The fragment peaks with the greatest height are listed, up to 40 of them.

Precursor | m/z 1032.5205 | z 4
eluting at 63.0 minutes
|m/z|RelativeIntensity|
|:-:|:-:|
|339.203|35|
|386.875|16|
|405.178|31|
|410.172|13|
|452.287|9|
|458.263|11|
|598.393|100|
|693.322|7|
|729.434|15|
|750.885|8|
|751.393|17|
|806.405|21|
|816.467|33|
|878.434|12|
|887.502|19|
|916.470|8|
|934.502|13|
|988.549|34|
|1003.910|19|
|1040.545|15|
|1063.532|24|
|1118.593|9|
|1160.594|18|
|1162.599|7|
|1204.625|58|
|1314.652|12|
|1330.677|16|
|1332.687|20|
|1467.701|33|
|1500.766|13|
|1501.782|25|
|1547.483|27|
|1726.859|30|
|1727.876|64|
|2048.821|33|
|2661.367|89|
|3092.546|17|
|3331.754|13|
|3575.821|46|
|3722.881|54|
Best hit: DAAFFDETLTDKIPVHTEEIKPEPAQSETASMPLQLK
ID confidence: fairly confident
PTMs: none | Theoretical neutral mass: 4126.0456 Da | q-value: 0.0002 | Protein match: Uncharacterized protein (FUT82_10830, A0A0B7GVH1) | Location: 612-648
Explained peaks:
  339.203 int PLQ
  405.178 b4
  410.172 int FFD
  452.287 int PLQL
  458.263 int LTDK
  598.393 y5
  693.322 int PVHTEE
  729.434 y6
  750.885 y14++
  806.405 y15-H2O++
  816.467 y7
  887.502 y8
  988.549 y9
  1040.545 y19-NH3++
  1204.625 y11
  1330.677 y24++
  1332.687 y12
  1467.701 b13
  1500.766 y14
  1726.859 y16
  3331.754 y30
  3575.821 y32
  3722.881 y33

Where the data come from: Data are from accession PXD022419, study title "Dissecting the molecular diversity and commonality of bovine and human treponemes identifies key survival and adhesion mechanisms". For digestion, trypsin was used. The spectra were recorded on Q Exactive.